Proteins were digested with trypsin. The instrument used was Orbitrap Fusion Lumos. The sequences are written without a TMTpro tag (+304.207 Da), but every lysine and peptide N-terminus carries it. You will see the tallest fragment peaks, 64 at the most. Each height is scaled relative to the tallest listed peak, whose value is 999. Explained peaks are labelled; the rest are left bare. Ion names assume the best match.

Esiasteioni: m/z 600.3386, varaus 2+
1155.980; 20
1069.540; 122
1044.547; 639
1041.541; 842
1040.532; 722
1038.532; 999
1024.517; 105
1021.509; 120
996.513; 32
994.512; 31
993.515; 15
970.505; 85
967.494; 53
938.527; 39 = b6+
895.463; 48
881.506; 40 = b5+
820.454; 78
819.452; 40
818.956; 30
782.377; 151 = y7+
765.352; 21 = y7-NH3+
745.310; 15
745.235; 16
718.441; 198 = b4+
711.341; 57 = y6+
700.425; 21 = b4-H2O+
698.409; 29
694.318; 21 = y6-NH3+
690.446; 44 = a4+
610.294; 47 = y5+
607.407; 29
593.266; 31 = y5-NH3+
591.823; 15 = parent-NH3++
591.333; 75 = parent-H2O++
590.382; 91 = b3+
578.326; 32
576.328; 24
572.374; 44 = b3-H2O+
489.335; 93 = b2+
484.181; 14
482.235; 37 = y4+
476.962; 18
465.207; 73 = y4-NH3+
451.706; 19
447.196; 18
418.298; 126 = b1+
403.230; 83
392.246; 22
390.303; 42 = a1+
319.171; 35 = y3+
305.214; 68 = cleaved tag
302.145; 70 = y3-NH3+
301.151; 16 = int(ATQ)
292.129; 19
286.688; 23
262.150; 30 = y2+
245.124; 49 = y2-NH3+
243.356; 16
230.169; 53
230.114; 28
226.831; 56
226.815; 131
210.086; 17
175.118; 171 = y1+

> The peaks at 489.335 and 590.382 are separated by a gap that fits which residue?
For a gap of 101.047, the match is threonine (T), with residue mass 101.048.

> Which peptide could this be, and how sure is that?
LATQYGSR (0.99)

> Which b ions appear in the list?
b1, b2, b3, b4, b5 and b6.

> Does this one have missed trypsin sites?
No missed cleavages.

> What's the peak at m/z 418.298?
The peak at m/z 418.298 is b1+: the first residue (L), charge 1+.

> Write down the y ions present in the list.
y1, y2, y3, y4, y5, y6 and y7.